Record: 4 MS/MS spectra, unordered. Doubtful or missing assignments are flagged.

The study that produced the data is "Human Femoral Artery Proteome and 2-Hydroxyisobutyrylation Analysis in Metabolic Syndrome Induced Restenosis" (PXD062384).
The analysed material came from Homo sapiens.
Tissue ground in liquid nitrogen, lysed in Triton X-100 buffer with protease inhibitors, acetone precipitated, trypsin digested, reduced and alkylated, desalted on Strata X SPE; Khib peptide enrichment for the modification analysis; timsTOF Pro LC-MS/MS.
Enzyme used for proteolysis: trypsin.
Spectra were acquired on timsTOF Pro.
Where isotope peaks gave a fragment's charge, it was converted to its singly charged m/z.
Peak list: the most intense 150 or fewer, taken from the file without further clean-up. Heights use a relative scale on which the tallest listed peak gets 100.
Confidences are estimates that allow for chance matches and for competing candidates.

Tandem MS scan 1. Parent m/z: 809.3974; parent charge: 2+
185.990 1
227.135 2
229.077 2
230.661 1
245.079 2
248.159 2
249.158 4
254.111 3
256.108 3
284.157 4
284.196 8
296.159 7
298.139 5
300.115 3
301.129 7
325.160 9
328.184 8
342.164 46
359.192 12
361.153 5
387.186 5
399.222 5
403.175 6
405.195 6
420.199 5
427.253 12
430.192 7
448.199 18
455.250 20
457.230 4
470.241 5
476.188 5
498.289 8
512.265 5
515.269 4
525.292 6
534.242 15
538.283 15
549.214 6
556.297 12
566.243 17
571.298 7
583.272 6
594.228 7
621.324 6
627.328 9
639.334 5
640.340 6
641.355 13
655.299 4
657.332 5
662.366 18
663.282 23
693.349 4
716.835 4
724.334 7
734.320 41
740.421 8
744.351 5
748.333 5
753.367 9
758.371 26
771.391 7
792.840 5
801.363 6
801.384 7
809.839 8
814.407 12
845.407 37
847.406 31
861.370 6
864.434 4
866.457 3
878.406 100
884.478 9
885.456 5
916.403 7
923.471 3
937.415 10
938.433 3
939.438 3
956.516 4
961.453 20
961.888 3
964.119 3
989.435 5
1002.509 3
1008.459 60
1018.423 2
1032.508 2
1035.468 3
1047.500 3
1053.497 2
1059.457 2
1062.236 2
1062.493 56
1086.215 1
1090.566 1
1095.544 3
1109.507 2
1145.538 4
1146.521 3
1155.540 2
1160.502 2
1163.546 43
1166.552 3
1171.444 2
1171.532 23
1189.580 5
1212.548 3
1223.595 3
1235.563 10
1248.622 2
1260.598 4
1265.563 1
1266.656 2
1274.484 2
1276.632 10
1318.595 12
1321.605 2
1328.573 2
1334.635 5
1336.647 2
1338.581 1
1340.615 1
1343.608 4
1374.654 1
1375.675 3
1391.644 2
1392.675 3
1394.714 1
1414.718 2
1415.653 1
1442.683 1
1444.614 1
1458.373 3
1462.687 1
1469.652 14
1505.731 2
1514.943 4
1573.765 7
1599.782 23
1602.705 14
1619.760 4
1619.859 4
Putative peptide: [+26.0157]-ISDLTTNLAEEEEK (0.90)
Mods: an acetaldehyde adduct on the N-terminus; Precursor error: +1.3 ppm; Matched intensity: 32%; Organism: Homo sapiens; Measured neutral mass: 1616.780 Da; Order not shown by the fragments: I1-S2, E12-K14
Matched peaks:
| m/z | ion |
|---|---|
| 405.20 | y3 |
| 534.24 | y4 |
| 663.28 | y5 |
| 734.32 | y6 |
| 847.41 | y7 |
| 961.45 | y8 |
| 1062.49 | y9 |
| 1163.55 | y10 |
| 1276.63 | y11 |
| 1391.64 | y12 |
| 227.14 | b2 |
| 342.16 | b3 |
| 455.25 | b4 |
| 556.30 | b5 |
| 771.39 | b7 |
| 884.48 | b8 |
| 387.19 | y3-H2O |
| 1145.54 | y10-H2O |
| 1146.52 | y10-NH3 |
| 538.28 | b5-H2O |
| 639.33 | b6-H2O |
| 753.37 | b7-H2O |
| 866.46 | b8-H2O |
| 427.25 | a4 |

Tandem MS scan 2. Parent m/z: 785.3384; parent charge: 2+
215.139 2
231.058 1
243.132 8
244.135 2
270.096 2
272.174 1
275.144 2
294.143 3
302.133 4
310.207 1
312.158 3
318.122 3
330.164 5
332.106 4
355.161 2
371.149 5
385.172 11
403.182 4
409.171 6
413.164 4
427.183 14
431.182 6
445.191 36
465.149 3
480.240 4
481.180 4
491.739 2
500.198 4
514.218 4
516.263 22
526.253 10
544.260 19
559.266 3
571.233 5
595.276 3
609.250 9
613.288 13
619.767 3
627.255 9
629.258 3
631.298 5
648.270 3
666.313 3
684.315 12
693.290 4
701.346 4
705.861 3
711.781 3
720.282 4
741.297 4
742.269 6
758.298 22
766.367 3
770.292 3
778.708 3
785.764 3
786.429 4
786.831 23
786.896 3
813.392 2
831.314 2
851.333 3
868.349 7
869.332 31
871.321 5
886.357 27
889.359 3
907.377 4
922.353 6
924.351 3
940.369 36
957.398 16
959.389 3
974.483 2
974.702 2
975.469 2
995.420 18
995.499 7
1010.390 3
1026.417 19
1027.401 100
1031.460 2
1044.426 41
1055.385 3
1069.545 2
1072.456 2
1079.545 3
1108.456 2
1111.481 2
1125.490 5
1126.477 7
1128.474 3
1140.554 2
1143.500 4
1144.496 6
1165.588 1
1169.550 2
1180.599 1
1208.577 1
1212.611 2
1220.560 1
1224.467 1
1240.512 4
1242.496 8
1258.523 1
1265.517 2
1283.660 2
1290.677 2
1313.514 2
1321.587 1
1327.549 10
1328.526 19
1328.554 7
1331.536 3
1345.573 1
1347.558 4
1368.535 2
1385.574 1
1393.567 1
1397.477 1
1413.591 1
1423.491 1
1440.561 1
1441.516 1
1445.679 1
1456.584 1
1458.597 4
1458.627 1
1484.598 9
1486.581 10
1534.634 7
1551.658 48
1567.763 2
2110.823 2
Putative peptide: LESD[-18.0106]VSAQMEYC[+57.0215]R (0.80); or LESDVS[-18.0106]AQMEYC[+57.0215]R (0.05); or another sequence or form (0.15)
The doubt is over which residue is modified.
Organism: Homo sapiens; Measured neutral mass: 1568.662 Da
Matched peaks (top candidate):
| m/z | ion |
|---|---|
| 627.26 | y4 |
| 758.30 | y5 |
| 886.36 | y6 |
| 957.40 | y7 |
| 1044.43 | y8 |
| 1143.50 | y9 |
| 1240.51 | y10 |
| 1327.55 | y11 |
| 1456.58 | y12 |
| 243.13 | b2 |
| 330.16 | b3 |
| 427.18 | b4 |
| 526.25 | b5 |
| 613.29 | b6 |
| 684.32 | b7 |
| 1072.46 | b10 |
| 318.12 | y2-NH3 |
| 481.18 | y3-NH3 |
| 609.25 | y4-H2O |
| 868.35 | y6-H2O |
| 869.33 | y6-NH3 |
| 940.37 | y7-NH3 |
| 1026.42 | y8-H2O |
| 1027.40 | y8-NH3 |
| 1125.49 | y9-H2O |
| 1126.48 | y9-NH3 |
| 720.28 | y12-NH3(2+) |
| 312.16 | b3-H2O |
| 409.17 | b4-H2O |
| 595.28 | b6-H2O |
| 666.31 | b7-H2O |
| 215.14 | a2 |
| 355.16 | internal D[-18.0106]VSA |
| 413.16 | internal ESD[-18.0106]V |
| 244.14 | b2 M+1 |
| 1328.55 | y11 M+1 |

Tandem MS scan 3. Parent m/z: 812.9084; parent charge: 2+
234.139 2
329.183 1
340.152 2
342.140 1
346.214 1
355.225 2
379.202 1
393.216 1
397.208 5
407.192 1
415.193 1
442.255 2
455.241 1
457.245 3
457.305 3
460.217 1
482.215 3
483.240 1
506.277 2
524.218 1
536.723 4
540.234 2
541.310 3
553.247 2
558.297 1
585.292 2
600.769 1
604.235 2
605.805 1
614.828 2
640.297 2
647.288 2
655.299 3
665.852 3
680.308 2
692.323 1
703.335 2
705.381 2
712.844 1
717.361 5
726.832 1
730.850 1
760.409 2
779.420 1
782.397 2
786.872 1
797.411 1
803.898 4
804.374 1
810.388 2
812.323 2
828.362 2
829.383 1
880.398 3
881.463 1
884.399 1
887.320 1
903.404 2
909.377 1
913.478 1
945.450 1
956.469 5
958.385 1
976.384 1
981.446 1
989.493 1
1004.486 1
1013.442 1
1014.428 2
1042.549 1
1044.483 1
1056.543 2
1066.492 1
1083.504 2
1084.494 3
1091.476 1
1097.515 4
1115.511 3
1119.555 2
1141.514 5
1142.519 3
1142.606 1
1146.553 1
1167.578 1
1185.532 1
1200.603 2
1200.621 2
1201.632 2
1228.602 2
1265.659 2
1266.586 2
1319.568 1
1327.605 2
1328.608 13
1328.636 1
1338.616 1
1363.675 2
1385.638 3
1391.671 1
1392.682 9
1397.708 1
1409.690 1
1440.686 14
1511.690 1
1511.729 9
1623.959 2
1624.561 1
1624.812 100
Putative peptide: LALWGEHTGQLYSK + a sodium ion in place of a proton (+21.982 Da) (site open) (0.90)
Organism: Homo sapiens; Measured neutral mass: 1623.802 Da
Matched peaks:
| m/z | ion |
|---|---|
| 234.14 | y2 |
| 397.21 | y3 |
| 1084.49 | y9 |
| 1141.51 | y10 |
| 1327.61 | y11 |
| 1440.69 | y12 |
| 1511.73 | y13 |
| 541.31 | b5 |
| 692.32 | b6 |
| 829.38 | b7 |
| 415.19 | b7(2+) |
| 1115.51 | b10 |
| 1228.60 | b11 |
| 1391.67 | b12 |
| 379.20 | y3-H2O |
| 1066.49 | y9-H2O |
| 655.30 | y11-H2O(2+) |
| 1097.52 | b10-H2O |
| 605.81 | b11-H2O(2+) |
| 730.85 | b13-H2O(2+) |
| 1200.60 | a11 |
| 1363.68 | a12 |
| 803.90 | precursor-H2O(2+) |
| 1142.52 | y10 M+1 |

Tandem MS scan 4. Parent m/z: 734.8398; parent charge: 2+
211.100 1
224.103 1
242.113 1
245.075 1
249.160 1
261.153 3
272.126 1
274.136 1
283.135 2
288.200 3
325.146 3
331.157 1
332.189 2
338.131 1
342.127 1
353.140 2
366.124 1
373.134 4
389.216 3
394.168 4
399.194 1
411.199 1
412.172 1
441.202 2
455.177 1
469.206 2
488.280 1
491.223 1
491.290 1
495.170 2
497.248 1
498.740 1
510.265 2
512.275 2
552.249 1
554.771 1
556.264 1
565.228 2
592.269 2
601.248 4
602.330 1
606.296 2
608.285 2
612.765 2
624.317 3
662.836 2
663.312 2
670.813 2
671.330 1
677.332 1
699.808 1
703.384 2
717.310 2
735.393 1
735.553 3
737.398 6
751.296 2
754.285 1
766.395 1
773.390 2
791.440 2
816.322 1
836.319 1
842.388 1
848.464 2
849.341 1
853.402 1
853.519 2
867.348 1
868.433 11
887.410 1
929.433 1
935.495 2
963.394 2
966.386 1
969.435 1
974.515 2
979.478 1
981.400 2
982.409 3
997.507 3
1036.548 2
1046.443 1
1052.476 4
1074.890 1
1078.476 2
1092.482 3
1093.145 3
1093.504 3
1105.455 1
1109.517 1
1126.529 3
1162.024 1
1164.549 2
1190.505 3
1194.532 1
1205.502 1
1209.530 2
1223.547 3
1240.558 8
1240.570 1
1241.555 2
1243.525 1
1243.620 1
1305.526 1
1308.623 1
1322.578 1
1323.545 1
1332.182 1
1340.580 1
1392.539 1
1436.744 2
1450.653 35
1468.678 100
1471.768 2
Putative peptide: EVDEQMLNVQNK + a sodium ion in place of a proton (+21.982 Da) (site open) (0.40); or another sequence or form (0.60)
Measured neutral mass: 1467.665 Da
Matched peaks:
| m/z | ion |
|---|---|
| 261.15 | y2 |
| 389.22 | y3 |
| 488.28 | y4 |
| 602.33 | y5 |
| 974.52 | y8 |
| 1240.56 | y10 |
| 366.12 | b3 |
| 495.17 | b4 |
| 867.35 | b7 |
| 981.40 | b8 |
| 1322.58 | b11 |
| 1223.55 | y10-NH3 |
| 849.34 | b7-H2O |
| 963.39 | b8-H2O |
| 1190.51 | b10-H2O |
| 1305.53 | b11-NH3 |
| 338.13 | a3 |
| 1468.68 | precursor |
| 1241.56 | y10 M+1 |